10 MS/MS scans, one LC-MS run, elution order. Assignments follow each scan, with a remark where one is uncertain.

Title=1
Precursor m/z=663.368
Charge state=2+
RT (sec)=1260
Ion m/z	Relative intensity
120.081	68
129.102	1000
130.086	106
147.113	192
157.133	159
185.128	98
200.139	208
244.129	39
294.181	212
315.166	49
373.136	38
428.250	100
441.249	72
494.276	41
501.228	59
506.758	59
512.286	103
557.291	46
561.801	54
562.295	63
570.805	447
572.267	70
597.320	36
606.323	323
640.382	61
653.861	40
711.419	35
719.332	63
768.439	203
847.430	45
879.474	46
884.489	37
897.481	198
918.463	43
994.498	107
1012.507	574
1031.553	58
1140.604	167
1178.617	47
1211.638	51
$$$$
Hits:
1. IAKDEGAKAFFK at M+1 [high]
Monoisotopic mass: 1323.7187 Da | Order taken from the database: none
Explained peaks:
120.08: immonium F
129.10: y1-H2O+
130.09: y1-NH3+
147.11: y1+
157.13: a2+
185.13: b2+
200.14: int(AK)
244.13: int(KD)
294.18: y2+
315.17: int(AKD)
373.14: int(DEGA)
428.25: b4+
441.25: y3+
494.28: y4-H2O+
506.76: y9++
512.29: y4+
557.29: b5+
561.80: y10-H2O++
562.30: y10-NH3++
570.81: y10++
597.32: y11-H2O++
606.32: y11++
640.38: y5+
653.86: parent-H2O++
711.42: y6+
768.44: y7+
879.47: y8-H2O+
884.49: b9+
897.48: y8+
994.50: y9-H2O+
1012.51: y9+
1031.55: b10+
1140.60: y10+
1178.62: b11+
1211.64: y11+

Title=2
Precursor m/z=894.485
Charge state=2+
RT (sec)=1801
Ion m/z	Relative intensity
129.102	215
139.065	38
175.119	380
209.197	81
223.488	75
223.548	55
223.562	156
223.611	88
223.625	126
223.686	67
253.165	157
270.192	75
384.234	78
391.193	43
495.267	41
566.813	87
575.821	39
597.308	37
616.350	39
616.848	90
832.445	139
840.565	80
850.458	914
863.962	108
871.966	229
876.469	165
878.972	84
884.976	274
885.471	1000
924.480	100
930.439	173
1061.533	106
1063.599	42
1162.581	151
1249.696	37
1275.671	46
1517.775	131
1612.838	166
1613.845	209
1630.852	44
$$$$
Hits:
1. LRNQITHTVSVFSER at M+1 [high]
Monoisotopic mass: 1785.9486 Da | Order taken from the database: L1-R2, T8-V9, S13-E14
Explained peaks:
175.12: y1+
253.17: b2-NH3+
270.19: b2+
384.23: b3+
391.19: y3+
495.27: b4-NH3+
566.81: b10-H2O++
575.82: b10++
616.35: b11-H2O++
616.85: b11-NH3++
884.98: parent-H2O++
885.47: parent-NH3++
924.48: y8+
1061.53: y9+
1063.60: b9+
1162.58: y10+
1249.70: b11+
1275.67: y11+
1517.78: y13+
1612.84: b14+
1613.85: b14+ isotope

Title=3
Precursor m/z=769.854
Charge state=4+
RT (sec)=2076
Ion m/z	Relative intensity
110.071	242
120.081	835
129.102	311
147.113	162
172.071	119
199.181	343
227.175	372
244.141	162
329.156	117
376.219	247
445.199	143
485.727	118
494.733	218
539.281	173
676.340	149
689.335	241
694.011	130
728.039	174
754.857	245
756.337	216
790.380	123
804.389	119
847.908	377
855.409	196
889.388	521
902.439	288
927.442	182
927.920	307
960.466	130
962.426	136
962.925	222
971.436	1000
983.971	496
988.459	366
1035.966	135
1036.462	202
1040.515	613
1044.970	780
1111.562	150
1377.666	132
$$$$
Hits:
1. SRW[Dioxidation]QQGNVFSC[Carbamidomethyl]SVMHEALHNHYTQK [medium]
Explained peaks:
110.07: immonium H
120.08: immonium F
129.10: y1-H2O+
147.11: y1+
172.07: int(GN)
244.14: b2+
376.22: y3+
445.20: b7++
485.73: b8-H2O++
494.73: b8++
539.28: y4+
676.34: y5+
689.34: y11++
754.86: y12++
790.38: y6+
804.39: y13++
847.91: y14++
889.39: b7+
927.44: y7+
927.92: y15++
960.47: a8+
962.43: y16-H2O++
962.93: y16-NH3++
971.44: y16++
988.46: b8+
1035.97: y17-H2O++
1036.46: y17-NH3++
1044.97: y17++
1111.56: y9+
1377.67: y11+

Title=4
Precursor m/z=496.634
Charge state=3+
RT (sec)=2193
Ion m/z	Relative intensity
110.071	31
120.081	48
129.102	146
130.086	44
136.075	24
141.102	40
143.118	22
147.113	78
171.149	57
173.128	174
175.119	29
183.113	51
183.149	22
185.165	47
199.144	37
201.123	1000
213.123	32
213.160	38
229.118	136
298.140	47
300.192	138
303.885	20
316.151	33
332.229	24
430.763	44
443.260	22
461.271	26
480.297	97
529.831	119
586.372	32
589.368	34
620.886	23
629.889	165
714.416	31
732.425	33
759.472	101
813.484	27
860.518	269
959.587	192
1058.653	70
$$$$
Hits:
1. DLSLVVTGLKEGKK at M+1 [high]
Monoisotopic mass: 1485.8766 Da | Order taken from the database: D1-L2, G8-L9, G12-K13
Explained peaks:
129.10: y1-H2O+
130.09: y1-NH3+
147.11: y1+
171.15: int(VV-CO)
185.17: int(LV-CO)
199.14: int(VV)
201.12: a2+
213.16: int(LV)
229.12: b2+
298.14: b3-H2O+
300.19: int(SLV)
316.15: b3+
332.23: y3+
430.76: y8++
443.26: y4-H2O+
461.27: y4+
480.30: y9++
529.83: y10++
586.37: y11++
589.37: y5+
620.89: y12-H2O++
629.89: y12++
759.47: y7+
860.52: y8+
959.59: y9+
1058.65: y10+

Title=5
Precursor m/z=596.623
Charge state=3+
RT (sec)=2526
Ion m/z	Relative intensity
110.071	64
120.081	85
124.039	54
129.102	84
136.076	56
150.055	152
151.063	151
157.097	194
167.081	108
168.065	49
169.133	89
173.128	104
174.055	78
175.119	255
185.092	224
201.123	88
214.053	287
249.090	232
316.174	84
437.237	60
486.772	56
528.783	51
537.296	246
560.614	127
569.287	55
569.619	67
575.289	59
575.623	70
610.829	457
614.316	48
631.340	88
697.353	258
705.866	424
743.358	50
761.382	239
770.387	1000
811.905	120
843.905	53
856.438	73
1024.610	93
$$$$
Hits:
1. TM[Oxidation]EW[Trp->Kynurenin]FTVLEHYRR [fairly high]
Monoisotopic mass: 1786.8461 Da | Order taken from the database: L8-E9, H10-R12
Explained peaks:
110.07: immonium H
120.08: immonium F
136.08: immonium Y
173.13: int(TV-CO)
175.12: y1+
185.09: b2-CH4SO+
201.12: int(TV)
249.09: b2+
316.17: y4++
437.24: y6++
486.77: y7++
528.78: y8-NH3++
537.30: y8++
575.29: parent-CH4SO+++
575.62: parent-CH4SO+++ isotope
610.83: y9++
614.32: y4-NH3+
631.34: y4+
697.35: y10-NH3++
705.87: y10++
743.36: y5-NH3+
761.38: y11-H2O++
770.39: y11++
811.91: y12-CH4SO++
843.91: y12++
856.44: y6-NH3+

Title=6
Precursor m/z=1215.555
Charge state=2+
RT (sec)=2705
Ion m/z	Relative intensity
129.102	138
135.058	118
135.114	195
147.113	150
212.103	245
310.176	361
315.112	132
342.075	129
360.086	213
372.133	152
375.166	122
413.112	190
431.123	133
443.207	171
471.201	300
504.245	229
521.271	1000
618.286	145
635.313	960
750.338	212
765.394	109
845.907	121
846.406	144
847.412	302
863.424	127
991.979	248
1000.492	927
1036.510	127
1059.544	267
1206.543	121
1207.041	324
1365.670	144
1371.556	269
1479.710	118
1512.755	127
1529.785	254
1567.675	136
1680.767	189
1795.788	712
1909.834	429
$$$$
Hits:
1. C[Pyro-carbamidomethyl]ESAPGC[Carbamidomethyl]GVWQRPVIDNPNYK [medium]
Explained peaks:
129.10: y1-H2O+
147.11: y1+
212.10: int(NP)
310.18: y2+
315.11: int(PGC[Carbamidomethyl])
342.08: b3-H2O+
360.09: b3+
372.13: int(PGC[Carbamidomethyl]G)
375.17: int(PNY)
413.11: b4-H2O+
431.12: b4+
471.20: int(PGC[Carbamidomethyl]GV)
504.25: y4-NH3+
521.27: y4+
618.29: y5-NH3+
635.31: y5+
750.34: y6+
765.39: y12++
846.41: y7-NH3+
863.42: y7+
991.98: y17-NH3++
1000.49: y17++
1059.54: y9+
1206.54: parent-H2O++
1207.04: parent-NH3++
1371.56: b12+
1512.76: y12-NH3+
1529.79: y12+
1567.68: b14+
1680.77: b15+
1795.79: b16+
1909.83: b17+

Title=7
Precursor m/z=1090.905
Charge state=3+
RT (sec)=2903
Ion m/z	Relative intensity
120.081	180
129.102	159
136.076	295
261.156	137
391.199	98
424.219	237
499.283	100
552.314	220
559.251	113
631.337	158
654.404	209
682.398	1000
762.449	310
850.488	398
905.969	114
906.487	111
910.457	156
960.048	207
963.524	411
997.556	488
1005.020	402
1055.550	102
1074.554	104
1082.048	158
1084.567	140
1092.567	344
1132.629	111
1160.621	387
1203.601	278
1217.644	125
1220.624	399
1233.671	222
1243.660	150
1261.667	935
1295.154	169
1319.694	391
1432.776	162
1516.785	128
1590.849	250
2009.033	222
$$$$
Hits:
1. IRAGGAGVPAFYTPTGYGTLVQEGGSPIKYNK at M+1 [high]
Monoisotopic mass: 3268.6881 Da | Order taken from the database: I1-V8, P9-A10, P14-T15, G18-T19, G24-S26, P27-I28, N31-K32
Explained peaks:
120.08: immonium F
129.10: y1-H2O+
136.08: immonium Y
261.16: y2+
424.22: y3+
499.28: b11++
552.31: y4+
631.34: b13++
654.40: a8+
682.40: b8+
762.45: y6+
850.49: b10+
905.97: y17++
910.46: b19-H2O++
963.52: y9+
997.56: b11+
1005.02: y19++
1055.55: y20++
1074.55: y10-H2O+
1084.57: parent-H2O+++
1092.57: y10+
1132.63: a12+
1160.62: b12+
1203.60: y11-NH3+
1220.62: y11+
1233.67: a13+
1243.66: b13-H2O+
1261.67: b13+
1319.69: y12+
1432.78: y13+
1516.79: b16+
1590.85: y15+
2009.03: y19+

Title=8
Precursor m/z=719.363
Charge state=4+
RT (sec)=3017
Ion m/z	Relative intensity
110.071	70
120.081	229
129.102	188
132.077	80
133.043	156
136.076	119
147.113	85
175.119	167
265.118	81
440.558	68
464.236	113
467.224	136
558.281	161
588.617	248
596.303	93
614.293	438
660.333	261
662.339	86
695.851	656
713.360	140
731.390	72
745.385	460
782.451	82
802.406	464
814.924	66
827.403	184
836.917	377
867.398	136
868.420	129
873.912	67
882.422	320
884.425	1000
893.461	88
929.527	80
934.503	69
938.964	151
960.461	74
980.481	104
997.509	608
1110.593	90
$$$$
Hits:
1. HRLINYHQEQAVNC[Carbamidomethyl]LLGNVFYER at M+1 [high]
Monoisotopic mass: 2872.4191 Da | Order taken from the database: H1-H7, Q8-E9, Y21-E22
Explained peaks:
110.07: immonium H
120.08: immonium F
133.04: immonium C(cam)
136.08: immonium Y
175.12: y1+
440.56: b10+++
464.24: b11+++
467.22: y3+
588.62: b14+++
596.30: b9++
614.29: y4+
660.33: b10++
695.85: b11++
713.36: y5+
745.39: b12++
802.41: b13++
827.40: y6+
867.40: y7-NH3+
873.91: b14-NH3++
882.42: b14++
884.43: y7+
934.50: b7+
938.96: b15++
980.48: y8-NH3+
997.51: y8+
1110.59: y9+

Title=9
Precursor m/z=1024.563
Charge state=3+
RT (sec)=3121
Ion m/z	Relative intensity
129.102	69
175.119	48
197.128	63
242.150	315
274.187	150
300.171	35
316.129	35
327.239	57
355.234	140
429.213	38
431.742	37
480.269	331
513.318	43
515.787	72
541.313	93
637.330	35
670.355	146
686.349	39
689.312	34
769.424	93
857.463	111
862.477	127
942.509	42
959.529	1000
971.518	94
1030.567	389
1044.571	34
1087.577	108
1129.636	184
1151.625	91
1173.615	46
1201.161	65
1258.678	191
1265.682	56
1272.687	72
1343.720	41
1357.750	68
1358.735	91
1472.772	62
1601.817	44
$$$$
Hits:
1. AAVLWEVKKPFSIEDVEVAPPKAYEVR at M+1 [high]
Monoisotopic mass: 3069.6539 Da | Order taken from the database: A1-V3, K9-I13, P21-K22, A23-E25
Explained peaks:
175.12: y1+
242.15: b3+
274.19: y2+
300.17: int(LW)
316.13: int(WE)
327.24: a4+
355.23: b4+
429.21: int(LWE)
431.74: y7++
480.27: y8++
513.32: a5+
515.79: y9++
541.31: b5+
637.33: y5+
670.36: b6+
686.35: int(PPKAYE)
689.31: int(PFSIED)
769.42: b7+
857.46: b15++
862.48: y7+
942.51: y8-NH3+
959.53: y8+
971.52: b17++
1030.57: y9+
1087.58: y19++
1129.64: y10+
1151.63: y20++
1201.16: y21++
1258.68: y11+
1265.68: y22++
1357.75: y12+
1472.77: y13+
1601.82: y14+

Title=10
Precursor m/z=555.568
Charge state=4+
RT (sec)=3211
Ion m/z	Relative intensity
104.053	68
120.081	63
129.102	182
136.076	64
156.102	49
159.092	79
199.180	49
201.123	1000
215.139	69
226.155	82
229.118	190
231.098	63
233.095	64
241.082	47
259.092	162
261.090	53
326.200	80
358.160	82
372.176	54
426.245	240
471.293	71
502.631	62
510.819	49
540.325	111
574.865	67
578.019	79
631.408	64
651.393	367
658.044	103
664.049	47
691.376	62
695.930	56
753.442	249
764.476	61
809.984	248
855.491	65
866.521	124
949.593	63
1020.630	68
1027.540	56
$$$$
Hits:
1. DIEEIIDELKAGKIPKPGPR at M+1 [high]
Monoisotopic mass: 2217.2369 Da | Order taken from the database: D1-I2, G12-K13, P15-K16, P17-R20
Explained peaks:
201.12: a2+
226.16: int(PK)
229.12: b2+
231.10: int(EE-CO)
241.08: int(EE-H2O)
259.09: int(EE)
326.20: y6++
358.16: b3+
372.18: int(IEE)
426.25: y4+
502.63: y14+++
510.82: y10++
540.33: y15+++
574.87: y11++
578.02: y16+++
631.41: y12++
651.39: y6+
664.05: y18+++
695.93: y13++
753.44: y14++
764.48: y7+
809.98: y15++
866.52: y16++
949.59: y9+
1020.63: y10+

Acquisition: The sample was obtained from Homo sapiens. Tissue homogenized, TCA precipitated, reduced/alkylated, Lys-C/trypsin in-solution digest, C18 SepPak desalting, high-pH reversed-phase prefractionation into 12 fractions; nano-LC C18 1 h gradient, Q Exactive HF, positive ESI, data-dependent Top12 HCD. Sample details: material: right atrium biopsy; clinical group: mitral valve regurgitation; fraction: 5. Enzymatic digestion was performed using trypsin. Fragmented by HCD.